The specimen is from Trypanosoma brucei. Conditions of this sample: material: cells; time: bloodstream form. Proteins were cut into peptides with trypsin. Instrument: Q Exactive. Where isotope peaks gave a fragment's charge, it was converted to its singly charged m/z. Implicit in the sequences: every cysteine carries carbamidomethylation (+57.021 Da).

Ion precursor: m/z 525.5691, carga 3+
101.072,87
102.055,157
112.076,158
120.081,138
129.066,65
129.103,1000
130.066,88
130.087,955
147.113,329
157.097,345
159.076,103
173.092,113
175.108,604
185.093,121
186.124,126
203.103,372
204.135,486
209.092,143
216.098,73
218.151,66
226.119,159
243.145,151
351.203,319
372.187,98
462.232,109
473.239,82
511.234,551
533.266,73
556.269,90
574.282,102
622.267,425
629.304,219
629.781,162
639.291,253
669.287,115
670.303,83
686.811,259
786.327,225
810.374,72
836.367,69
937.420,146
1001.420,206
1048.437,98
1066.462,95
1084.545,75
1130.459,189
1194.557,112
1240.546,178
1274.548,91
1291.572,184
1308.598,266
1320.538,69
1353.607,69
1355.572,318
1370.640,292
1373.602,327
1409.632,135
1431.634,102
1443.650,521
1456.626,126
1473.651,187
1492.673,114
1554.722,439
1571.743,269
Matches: {"TTNKETNM(+15.99)QCFGK": "99%"}
Formula: C63H103N19O24S2; Matched intensity: 64%; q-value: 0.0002; Taxon: Trypanosoma brucei; Measured neutral mass: 1573.685 Da; Order not fixed by the main ion series: T6-N7
Peak identities:
y1-H2O	129.103
y1-NH3	130.087
a2	175.108
y4	511.234
y2	204.135
y5-NH3	622.267
b2	203.103
y1	147.113
y3	351.203
y11-NH3	1355.572
y11-CH4SO	1308.598
y5	639.291
y6	786.327
y8	1001.420
y9	1130.459
y12	1473.651
y10-H2O	1240.546
y10 2+	629.781
immonium E	102.055
int(NK)	243.145
y8-CH4SO	937.420
immonium F	120.081
y2-H2O	186.124
y12-NH3	1456.626
b2-H2O	185.093
y10-CH4SO	1194.557
b5	574.282
int(NKE)	372.187
y9-CH4SO	1066.462
b5-H2O	556.269
immonium Q	101.072
int(TNKE)	473.239
int(TN)	216.098
y7-CH4SO	836.367